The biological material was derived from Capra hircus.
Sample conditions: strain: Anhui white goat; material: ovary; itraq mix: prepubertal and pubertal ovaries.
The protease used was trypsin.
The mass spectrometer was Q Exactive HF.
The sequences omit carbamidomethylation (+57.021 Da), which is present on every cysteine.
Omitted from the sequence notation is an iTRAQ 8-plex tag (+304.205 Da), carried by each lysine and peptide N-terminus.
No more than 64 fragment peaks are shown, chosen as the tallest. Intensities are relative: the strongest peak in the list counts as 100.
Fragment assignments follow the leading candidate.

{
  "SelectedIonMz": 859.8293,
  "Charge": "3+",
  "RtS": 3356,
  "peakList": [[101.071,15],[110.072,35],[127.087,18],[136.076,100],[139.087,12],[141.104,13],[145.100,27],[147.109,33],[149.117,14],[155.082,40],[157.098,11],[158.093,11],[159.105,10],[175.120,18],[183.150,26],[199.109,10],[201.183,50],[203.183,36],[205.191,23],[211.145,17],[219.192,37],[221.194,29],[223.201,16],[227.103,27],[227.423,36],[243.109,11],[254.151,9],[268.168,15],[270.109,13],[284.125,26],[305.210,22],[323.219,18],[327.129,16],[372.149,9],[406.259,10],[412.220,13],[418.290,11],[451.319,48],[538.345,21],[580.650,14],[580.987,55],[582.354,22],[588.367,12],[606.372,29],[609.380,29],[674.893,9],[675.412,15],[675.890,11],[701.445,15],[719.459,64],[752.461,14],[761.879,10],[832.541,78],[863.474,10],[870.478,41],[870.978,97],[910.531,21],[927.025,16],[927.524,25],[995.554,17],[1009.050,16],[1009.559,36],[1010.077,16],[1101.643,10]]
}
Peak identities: internal PGD (270.109); internal GPE (284.125); cleaved tag (305.210); internal PGDG (327.129); b1 (406.259); y1 (451.319); y2 (582.354); b3-H2O (588.367); b3 (606.372); b4-H2O (701.445); b4 (719.459); y4 (752.461); b5 (832.541); y6 (910.531); b8 (1101.643)
Leading candidate: TVTLIPGDGIGPEISAAVMK
Confidence: 90%
Mods: only the fixed ones; Molecular formula: C101[13C]14H197N27[15N]2O34S; Bond coverage: 9 of 19; Source protein: Isocitrate dehydrogenase [NAD] subunit, mitochondrial (IDH3A, A0A8C2QX64); Location: 61-80; Taxon: Capra hircus